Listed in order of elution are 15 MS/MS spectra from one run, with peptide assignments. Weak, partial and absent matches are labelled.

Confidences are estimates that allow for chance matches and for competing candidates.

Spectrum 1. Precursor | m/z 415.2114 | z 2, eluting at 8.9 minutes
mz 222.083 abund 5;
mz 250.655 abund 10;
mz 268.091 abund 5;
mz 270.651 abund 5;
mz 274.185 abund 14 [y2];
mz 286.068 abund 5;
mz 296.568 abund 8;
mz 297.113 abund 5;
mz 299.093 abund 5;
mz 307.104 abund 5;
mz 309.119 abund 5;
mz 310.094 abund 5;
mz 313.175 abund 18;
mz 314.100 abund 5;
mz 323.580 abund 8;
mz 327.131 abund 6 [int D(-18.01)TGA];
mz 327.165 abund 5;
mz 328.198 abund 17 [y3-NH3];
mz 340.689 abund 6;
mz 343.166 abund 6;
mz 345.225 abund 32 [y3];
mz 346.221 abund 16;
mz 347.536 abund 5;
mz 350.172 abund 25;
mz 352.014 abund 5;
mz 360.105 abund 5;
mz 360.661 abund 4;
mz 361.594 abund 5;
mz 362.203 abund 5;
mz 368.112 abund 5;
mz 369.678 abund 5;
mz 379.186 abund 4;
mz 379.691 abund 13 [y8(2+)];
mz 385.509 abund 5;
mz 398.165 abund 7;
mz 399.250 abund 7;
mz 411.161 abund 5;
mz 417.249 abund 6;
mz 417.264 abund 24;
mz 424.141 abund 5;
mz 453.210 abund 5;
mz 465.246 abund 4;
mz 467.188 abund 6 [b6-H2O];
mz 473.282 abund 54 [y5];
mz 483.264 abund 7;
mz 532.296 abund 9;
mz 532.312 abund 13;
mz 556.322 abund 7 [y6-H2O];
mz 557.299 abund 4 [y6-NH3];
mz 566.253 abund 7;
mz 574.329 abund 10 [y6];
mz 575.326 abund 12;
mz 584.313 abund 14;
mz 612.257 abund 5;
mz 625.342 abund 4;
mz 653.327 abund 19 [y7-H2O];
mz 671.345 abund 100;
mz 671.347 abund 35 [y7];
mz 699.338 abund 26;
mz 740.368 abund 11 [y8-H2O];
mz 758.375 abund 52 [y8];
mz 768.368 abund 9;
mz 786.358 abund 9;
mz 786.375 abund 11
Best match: ASD(-18.01)TGAAVR
Match confidence: 80%
Competing matches: ASDT(-18.01)GAAVR (5%)
The doubt is over which residue is modified.

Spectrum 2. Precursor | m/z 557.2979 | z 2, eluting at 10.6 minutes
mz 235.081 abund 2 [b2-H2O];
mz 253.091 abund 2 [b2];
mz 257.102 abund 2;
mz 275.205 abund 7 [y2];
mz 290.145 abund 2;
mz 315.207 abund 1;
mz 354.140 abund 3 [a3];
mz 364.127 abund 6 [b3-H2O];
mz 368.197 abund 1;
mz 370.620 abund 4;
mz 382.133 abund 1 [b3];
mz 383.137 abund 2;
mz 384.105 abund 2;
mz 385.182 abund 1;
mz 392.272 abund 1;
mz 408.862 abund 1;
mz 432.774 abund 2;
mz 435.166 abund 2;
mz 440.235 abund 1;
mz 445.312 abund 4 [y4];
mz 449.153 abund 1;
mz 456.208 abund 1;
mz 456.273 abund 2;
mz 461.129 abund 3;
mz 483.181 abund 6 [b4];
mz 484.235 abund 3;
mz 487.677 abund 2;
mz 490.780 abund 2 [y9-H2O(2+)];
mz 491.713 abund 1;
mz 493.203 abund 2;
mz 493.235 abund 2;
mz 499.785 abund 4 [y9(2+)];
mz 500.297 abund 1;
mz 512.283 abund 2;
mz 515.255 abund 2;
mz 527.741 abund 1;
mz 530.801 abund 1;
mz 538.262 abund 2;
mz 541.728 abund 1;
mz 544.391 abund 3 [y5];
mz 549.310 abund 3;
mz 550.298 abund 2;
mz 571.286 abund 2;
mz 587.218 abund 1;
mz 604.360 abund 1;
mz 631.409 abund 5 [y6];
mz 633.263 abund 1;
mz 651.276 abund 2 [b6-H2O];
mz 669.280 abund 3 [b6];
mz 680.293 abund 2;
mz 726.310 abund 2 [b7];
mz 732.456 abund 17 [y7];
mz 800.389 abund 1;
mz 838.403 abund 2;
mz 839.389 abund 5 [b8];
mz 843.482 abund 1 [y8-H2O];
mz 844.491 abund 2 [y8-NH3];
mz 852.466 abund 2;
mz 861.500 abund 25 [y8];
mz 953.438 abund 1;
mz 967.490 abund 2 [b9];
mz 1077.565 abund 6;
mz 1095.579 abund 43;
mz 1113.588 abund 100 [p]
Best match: N(+0.98)HETSVGLKK
Match confidence: 99%
Monoisotopic mass: 1112.5826 Da; Cleavages seen: 9 of 9

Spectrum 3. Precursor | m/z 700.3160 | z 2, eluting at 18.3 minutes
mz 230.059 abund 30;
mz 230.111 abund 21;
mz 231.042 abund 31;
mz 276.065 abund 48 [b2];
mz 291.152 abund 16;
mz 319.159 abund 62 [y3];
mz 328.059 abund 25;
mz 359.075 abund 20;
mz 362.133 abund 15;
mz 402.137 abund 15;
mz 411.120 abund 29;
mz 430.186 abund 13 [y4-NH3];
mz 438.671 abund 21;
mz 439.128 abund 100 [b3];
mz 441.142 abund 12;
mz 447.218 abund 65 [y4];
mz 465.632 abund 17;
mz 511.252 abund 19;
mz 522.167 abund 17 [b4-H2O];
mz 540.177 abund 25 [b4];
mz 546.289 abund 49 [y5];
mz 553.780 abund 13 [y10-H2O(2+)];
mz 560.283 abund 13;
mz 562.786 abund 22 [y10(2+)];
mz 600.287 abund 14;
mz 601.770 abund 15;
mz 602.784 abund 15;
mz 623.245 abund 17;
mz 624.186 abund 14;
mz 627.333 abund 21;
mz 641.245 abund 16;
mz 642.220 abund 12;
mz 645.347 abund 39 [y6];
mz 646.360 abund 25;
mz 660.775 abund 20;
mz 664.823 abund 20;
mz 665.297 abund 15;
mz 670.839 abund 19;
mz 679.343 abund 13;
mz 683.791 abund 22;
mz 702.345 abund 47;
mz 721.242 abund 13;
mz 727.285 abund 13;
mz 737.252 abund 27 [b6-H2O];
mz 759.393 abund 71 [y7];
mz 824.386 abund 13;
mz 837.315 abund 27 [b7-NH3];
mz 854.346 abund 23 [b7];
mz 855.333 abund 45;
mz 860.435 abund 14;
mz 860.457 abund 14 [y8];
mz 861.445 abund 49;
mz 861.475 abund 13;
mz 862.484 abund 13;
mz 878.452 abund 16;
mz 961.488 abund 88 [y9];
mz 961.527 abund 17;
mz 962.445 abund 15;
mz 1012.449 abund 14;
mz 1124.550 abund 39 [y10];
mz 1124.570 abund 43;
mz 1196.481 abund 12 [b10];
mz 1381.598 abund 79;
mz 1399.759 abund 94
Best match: C(+57.02)DYTTNVVQN(+0.98)GK
Match confidence: 98%
Monoisotopic mass: 1398.6085 Da; Cleavages seen: 9 of 11

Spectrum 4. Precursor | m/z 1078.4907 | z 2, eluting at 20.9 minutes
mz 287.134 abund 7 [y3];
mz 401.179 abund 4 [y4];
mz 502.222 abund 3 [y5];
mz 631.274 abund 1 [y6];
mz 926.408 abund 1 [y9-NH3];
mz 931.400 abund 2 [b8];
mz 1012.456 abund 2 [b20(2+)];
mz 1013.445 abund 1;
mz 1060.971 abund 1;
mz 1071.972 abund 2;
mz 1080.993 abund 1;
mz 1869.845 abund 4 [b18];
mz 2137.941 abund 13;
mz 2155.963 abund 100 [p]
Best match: EDTC(+57.02)ARPTPGAGAQIETNPGN
Match confidence: 90%
Monoisotopic mass: 2154.9600 Da; Cleavages seen: 6 of 20

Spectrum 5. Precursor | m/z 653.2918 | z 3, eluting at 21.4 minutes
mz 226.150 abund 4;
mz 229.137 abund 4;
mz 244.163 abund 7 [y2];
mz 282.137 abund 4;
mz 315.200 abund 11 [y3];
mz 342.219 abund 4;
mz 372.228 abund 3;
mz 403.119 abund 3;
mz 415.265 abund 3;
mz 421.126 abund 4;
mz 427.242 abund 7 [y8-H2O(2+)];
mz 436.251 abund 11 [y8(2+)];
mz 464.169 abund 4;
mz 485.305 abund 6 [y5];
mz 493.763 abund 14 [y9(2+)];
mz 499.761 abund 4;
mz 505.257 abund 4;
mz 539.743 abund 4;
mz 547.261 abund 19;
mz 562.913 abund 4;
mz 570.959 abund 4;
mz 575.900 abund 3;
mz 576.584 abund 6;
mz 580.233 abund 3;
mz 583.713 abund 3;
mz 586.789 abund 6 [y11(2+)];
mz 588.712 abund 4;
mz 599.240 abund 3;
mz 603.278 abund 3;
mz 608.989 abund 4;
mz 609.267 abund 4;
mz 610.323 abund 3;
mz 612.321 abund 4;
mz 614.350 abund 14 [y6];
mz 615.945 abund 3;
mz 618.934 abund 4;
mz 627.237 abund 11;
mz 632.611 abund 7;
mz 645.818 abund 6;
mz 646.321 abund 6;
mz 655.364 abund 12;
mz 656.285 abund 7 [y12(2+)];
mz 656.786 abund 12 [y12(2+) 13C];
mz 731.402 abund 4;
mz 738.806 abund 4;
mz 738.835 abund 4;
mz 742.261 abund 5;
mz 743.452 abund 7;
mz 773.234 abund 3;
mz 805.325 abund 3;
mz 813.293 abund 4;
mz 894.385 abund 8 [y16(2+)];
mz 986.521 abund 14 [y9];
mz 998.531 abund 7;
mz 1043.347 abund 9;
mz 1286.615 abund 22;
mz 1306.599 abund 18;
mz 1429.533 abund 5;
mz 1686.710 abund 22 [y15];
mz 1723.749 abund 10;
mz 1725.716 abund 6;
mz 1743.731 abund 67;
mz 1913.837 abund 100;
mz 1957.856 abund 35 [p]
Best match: AVTPDYDADDEKEAVAPK and an aluminium ion in place of three protons (+23.958 Da), position not fixed by the fragments
Match confidence: 90%

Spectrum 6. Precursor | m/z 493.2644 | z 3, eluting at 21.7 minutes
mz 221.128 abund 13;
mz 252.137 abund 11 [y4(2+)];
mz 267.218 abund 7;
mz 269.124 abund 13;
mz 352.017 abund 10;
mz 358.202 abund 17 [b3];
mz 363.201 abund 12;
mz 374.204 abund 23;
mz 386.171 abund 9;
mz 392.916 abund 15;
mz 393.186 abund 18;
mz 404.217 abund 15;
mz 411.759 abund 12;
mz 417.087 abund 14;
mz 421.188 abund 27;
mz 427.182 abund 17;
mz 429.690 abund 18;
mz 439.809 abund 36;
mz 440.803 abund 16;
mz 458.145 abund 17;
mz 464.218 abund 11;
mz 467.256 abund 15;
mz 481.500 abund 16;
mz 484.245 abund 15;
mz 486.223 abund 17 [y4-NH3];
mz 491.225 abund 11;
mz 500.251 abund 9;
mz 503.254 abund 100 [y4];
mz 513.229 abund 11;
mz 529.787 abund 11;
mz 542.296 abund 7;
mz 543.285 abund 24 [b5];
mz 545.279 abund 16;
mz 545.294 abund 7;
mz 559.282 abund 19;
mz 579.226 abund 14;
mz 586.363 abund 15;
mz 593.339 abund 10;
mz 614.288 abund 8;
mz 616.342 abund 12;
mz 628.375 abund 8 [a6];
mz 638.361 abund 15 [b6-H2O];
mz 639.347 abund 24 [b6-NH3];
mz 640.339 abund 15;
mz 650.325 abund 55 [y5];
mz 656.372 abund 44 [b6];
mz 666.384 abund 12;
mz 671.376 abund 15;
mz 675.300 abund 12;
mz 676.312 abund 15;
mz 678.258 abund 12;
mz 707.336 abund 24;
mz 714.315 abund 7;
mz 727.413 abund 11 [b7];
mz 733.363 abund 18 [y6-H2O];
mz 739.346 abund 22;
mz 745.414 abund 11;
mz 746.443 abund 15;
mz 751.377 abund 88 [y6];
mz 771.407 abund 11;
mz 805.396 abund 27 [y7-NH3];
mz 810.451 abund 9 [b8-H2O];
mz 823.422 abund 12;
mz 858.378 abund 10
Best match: ATK(+57.02)ANLATFEAQR
Match confidence: 65%
Competing matches: (+57.02)-ATKANLATFEAQR (5%)
The doubt is over which residue is modified.

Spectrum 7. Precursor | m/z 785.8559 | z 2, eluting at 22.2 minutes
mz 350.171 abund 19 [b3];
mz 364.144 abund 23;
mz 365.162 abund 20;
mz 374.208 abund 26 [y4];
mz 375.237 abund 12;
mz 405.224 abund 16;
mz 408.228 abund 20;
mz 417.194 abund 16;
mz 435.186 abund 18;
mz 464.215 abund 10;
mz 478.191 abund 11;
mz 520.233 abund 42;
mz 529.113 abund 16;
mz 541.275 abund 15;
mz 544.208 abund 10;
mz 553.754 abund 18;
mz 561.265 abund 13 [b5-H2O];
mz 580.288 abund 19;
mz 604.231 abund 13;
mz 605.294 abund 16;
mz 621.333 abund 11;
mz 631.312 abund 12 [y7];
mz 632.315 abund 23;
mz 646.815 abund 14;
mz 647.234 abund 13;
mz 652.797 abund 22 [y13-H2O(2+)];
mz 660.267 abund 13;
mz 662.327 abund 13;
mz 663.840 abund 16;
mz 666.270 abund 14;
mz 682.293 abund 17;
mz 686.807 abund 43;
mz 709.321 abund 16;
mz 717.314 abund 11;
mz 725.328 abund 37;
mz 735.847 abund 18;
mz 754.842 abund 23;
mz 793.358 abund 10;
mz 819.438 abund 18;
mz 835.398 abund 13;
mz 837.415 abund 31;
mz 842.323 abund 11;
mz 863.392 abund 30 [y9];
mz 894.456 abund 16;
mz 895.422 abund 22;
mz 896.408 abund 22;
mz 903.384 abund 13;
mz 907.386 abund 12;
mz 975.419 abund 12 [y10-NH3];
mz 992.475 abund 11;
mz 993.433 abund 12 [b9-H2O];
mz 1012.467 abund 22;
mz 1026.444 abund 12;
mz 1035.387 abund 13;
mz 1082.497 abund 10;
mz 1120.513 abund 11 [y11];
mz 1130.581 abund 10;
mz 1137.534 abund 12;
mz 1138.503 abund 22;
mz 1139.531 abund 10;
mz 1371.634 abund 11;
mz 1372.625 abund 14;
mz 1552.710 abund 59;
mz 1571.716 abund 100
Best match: TFTTQETMAN(+0.98)AGAAR
Match confidence: 50%

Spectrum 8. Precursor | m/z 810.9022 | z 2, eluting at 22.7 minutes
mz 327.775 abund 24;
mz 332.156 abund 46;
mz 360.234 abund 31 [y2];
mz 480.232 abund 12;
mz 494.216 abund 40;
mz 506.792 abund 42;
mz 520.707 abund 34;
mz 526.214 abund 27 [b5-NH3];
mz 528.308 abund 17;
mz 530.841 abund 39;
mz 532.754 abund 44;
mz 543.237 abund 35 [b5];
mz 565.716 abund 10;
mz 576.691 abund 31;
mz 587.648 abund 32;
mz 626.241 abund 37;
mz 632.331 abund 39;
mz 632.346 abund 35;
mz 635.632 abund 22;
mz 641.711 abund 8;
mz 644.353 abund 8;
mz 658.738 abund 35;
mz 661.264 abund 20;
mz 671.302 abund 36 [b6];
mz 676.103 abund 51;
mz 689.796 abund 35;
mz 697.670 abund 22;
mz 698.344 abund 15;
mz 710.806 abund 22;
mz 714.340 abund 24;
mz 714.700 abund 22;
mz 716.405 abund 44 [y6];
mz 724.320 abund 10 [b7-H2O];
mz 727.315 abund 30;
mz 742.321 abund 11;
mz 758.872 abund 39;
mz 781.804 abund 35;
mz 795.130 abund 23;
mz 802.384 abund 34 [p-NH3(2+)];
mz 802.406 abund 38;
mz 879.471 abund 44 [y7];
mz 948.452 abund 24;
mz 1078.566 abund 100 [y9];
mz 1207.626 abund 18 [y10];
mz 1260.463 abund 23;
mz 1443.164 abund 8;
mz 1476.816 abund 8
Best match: VENAEQAYADAVK(+57.02)R
Match confidence: 40%

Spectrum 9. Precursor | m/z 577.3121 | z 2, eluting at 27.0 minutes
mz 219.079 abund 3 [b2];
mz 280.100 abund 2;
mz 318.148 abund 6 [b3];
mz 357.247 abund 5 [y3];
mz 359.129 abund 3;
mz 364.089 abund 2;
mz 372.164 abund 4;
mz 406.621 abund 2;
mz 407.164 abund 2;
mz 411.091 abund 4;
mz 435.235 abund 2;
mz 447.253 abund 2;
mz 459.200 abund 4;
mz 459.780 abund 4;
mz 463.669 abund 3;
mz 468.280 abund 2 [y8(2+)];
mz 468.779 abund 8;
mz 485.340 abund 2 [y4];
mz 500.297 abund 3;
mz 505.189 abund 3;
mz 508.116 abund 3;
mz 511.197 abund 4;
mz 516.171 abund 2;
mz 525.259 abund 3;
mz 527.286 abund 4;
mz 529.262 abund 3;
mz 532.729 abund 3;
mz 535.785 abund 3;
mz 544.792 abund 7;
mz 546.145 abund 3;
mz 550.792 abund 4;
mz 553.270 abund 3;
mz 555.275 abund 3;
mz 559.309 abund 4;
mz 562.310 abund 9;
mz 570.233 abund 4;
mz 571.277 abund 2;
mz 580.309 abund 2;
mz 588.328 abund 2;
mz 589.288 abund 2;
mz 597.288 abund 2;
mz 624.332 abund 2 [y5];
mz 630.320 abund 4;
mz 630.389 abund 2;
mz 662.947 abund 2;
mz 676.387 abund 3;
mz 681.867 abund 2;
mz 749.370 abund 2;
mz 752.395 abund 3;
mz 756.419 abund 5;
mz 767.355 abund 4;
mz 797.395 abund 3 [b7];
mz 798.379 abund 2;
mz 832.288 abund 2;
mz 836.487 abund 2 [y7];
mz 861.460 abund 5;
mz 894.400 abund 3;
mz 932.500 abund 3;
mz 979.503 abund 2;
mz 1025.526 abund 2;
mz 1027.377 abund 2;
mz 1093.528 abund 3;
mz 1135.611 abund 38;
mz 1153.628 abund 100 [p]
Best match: SMVVLDKPIK, carrying an aluminium ion in place of three protons (+23.958 Da) at an undetermined site
Match confidence: 30%

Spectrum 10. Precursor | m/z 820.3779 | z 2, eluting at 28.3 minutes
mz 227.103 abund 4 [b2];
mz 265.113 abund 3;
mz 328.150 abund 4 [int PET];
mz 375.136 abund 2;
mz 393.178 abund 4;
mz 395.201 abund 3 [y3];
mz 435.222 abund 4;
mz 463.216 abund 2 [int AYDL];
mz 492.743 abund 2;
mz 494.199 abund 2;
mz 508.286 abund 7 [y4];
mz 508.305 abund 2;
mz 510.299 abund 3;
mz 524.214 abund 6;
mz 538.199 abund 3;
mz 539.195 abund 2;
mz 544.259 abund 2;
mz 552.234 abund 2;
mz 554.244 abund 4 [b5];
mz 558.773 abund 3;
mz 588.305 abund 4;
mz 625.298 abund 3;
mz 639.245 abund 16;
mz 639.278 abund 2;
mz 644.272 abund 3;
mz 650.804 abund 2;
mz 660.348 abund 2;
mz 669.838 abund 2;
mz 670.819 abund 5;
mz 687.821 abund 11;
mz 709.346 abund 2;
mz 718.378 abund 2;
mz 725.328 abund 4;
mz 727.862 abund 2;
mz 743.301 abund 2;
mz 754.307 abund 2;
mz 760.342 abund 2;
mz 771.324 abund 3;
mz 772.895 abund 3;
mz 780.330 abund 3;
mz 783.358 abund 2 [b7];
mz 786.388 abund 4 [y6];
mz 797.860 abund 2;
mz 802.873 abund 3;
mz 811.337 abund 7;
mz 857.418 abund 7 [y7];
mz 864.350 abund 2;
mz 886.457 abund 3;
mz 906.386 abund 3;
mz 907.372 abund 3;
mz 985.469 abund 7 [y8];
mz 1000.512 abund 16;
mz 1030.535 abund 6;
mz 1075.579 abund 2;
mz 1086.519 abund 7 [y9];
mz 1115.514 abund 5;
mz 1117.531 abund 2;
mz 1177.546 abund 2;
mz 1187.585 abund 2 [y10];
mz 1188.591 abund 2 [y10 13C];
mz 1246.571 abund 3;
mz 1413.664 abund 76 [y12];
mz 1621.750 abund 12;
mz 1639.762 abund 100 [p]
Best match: PEPETTQAYDLGYR
Match confidence: 99%
Monoisotopic mass: 1638.7526 Da; Cleavages seen: 8 of 13

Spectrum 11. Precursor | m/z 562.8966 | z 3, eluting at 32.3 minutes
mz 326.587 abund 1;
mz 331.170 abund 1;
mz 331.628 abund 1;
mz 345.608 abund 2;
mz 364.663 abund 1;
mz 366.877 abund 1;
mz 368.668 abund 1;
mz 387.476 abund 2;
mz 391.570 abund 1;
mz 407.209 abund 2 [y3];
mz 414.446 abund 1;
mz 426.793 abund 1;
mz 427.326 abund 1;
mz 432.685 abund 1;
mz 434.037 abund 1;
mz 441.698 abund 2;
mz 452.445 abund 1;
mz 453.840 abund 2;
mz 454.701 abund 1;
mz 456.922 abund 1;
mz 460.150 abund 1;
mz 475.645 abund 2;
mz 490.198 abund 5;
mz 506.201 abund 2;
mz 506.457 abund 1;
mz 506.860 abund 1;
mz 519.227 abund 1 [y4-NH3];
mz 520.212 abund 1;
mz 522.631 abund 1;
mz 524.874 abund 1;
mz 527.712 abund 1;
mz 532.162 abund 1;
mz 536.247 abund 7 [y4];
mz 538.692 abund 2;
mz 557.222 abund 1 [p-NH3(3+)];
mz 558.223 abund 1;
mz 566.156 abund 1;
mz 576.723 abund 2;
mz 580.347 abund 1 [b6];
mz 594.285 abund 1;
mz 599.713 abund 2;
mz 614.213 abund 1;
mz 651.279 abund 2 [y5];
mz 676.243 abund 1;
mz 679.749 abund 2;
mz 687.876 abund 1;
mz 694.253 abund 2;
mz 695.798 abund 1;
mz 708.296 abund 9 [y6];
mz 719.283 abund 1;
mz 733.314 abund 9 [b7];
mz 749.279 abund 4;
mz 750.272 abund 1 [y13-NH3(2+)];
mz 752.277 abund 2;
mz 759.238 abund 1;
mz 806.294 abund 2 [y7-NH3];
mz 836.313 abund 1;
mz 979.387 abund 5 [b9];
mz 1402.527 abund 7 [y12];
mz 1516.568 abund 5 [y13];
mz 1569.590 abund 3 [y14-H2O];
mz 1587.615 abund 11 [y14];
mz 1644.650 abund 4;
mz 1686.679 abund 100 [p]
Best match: VANPVVDMDGDEMTR + a calcium ion in place of two protons (+37.947 Da) (site open)
Match confidence: 90%

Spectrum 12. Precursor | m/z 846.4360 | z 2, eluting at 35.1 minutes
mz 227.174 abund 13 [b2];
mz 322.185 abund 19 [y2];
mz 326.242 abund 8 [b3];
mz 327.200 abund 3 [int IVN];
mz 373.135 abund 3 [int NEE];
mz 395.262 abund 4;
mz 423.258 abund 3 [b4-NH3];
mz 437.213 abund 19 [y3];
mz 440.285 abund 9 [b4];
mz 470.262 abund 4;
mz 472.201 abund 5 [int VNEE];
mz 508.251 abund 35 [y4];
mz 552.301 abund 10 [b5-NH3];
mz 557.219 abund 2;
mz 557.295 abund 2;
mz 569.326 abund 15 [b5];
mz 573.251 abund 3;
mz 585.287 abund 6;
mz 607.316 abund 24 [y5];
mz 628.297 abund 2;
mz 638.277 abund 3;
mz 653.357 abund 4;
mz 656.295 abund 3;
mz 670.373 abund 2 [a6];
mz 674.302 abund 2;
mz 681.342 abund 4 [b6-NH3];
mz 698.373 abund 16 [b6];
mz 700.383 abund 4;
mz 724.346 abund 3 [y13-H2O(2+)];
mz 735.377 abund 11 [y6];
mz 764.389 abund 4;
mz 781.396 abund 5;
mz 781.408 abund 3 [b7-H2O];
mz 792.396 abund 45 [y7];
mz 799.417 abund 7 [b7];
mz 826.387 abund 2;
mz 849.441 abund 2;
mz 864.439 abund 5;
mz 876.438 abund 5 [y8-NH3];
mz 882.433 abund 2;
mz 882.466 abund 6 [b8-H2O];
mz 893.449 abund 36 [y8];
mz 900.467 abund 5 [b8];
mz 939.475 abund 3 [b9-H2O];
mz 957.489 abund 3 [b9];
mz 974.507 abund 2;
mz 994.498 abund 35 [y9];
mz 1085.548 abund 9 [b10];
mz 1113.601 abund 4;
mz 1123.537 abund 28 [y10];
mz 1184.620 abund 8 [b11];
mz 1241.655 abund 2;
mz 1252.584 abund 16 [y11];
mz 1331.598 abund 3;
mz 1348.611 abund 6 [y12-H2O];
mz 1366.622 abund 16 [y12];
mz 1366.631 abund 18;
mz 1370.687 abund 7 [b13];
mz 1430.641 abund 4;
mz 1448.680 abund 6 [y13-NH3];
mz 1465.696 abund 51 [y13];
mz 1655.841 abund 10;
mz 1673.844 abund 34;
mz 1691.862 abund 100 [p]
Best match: LIVNEETTGQVADFR
Match confidence: 99%
Monoisotopic mass: 1690.8526 Da; Cleavages seen: 12 of 14

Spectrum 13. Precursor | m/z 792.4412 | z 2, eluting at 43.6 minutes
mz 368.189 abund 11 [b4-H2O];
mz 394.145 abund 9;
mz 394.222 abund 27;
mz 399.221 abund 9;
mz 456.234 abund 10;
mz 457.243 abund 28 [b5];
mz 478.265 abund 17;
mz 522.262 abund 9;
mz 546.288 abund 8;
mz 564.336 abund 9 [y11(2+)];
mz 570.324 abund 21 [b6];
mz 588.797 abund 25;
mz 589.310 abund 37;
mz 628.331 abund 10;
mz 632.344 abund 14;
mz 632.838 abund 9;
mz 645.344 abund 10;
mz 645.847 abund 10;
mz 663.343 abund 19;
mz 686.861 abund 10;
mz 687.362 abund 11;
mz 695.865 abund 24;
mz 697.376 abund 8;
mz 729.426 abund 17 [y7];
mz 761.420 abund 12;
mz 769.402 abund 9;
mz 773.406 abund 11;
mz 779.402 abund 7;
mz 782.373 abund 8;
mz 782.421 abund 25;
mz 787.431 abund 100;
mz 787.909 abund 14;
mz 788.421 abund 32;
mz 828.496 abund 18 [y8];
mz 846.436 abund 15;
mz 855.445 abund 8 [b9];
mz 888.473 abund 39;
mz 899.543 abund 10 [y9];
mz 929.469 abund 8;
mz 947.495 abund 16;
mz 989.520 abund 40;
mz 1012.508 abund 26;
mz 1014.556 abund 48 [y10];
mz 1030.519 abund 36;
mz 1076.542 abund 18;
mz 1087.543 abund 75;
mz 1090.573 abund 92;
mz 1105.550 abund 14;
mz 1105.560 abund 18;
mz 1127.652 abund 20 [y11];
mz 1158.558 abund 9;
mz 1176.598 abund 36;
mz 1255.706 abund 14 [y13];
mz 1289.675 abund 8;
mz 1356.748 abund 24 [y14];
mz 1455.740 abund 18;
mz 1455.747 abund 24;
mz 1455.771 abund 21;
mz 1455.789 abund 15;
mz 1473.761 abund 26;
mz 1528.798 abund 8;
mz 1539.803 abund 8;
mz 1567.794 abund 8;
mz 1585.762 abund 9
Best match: NLTGAIN(+0.98)AVIEAAGLR
Match confidence: 90%
Monoisotopic mass: 1582.8679 Da; Cleavages seen: 7 of 15

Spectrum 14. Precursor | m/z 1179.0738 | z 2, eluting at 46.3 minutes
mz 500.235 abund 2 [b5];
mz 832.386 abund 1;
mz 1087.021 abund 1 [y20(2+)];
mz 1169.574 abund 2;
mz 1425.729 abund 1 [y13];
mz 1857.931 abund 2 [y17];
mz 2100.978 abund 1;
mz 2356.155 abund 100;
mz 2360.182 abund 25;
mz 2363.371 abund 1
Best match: LAAEDPSFTVSTDFESGQ(+0.98)TILK
Match confidence: 45%

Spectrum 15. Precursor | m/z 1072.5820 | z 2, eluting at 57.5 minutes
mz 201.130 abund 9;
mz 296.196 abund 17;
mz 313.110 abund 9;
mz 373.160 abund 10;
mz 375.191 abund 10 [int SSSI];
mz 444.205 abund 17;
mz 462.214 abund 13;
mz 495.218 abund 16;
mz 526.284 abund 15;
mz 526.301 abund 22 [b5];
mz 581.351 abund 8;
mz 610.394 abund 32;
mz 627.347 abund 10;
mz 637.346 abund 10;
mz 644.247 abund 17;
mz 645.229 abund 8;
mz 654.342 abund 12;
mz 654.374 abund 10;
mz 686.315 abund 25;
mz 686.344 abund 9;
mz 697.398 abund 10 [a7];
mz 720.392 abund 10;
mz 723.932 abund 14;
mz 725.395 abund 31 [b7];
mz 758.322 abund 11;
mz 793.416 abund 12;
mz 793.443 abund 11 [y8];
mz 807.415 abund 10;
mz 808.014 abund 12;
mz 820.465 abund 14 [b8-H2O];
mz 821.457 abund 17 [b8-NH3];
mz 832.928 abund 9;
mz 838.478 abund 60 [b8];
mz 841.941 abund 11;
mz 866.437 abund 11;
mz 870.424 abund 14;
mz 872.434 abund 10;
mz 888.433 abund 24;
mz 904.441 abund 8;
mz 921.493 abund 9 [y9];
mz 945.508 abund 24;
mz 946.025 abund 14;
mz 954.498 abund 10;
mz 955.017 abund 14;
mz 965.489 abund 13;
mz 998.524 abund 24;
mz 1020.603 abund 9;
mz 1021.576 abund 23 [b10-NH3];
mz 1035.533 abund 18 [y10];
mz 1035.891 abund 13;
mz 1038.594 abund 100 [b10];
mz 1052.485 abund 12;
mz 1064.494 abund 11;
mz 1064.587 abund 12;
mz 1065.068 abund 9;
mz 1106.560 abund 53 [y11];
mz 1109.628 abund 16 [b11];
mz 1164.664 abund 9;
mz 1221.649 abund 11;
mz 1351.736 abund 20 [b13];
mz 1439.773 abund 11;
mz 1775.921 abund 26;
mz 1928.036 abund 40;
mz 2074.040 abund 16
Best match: QQLGVQALSIANQSSSSILSL
Match confidence: 90%
Monoisotopic mass: 2143.1485 Da; Cleavages seen: 7 of 20

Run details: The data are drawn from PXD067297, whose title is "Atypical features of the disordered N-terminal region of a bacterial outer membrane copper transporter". Species sampled: Caulobacter vibrioides NA1000. Sample conditions: strain: NA1000; medium: PYE. The enzyme used for digestion was trypsin. The data come from timsTOF Pro.